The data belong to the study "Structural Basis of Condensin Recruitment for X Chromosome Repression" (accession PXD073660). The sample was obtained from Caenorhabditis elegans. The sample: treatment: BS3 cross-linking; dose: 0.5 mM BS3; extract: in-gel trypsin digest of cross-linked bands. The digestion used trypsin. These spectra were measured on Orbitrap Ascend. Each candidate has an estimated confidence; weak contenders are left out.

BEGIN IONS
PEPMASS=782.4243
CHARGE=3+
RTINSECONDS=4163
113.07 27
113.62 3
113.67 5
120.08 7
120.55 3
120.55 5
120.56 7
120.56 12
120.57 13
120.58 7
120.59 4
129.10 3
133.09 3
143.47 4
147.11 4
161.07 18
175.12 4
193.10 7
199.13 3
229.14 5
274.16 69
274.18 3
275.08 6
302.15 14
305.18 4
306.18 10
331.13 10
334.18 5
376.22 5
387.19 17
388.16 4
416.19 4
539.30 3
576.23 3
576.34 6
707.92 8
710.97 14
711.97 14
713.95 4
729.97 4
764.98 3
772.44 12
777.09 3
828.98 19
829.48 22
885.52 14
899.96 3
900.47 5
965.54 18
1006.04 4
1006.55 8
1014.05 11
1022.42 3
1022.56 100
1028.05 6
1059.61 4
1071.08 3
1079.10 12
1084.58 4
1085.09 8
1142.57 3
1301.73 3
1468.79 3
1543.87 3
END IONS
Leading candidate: [Carbamidomethyl]-MINC[Carbamidomethyl]LLELLELRVDTVAGTK [moderate, 70%]; alternatively M[Carbamidomethyl]INC[Carbamidomethyl]LLELLELRVDTVAGTK [very weak, 20%]
Positional isomers that this scan does not fully resolve.
Source protein: Condensin complex subunit 1 (dpy-28, Q9U2M1)
Protein positions: 208-227
Protein's organism: Caenorhabditis elegans
Observed mass: 2344.251 Da
Interpreted peaks for the first candidate: 147.11 is y(1) +K, 305.18 is y(3) +GT, 376.22 is y(4) +A, 576.34 is y(6) +TV, 1059.61 is y(10), 1301.73 is y(12) +LE, 707.92 is y(13)^2+ +L, 1543.87 is y(14) +E, 772.44 is y(14)^2+, 828.98 is y(15)^2+ +L, 885.52 is y(16)^2+ +L, 965.54 is y(17)^2+ +C[Carbamidomethyl], 1022.56 is y(18)^2+ +N, 1079.10 is y(19)^2+ +I, 302.15 is b(2) +[Carbamidomethyl]-MI, 416.19 is b(3) +N, 576.23 is b(4) +C[Carbamidomethyl], 129.10 is y(1)-H2O, 1014.05 is y(18)-NH3^2+, 161.07 is a(1), 274.16 is a(2), 275.08 is internal-NC[Carbamidomethyl], 388.16 is internal-INC[Carbamidomethyl], 829.48 is y(15)^2+ M+1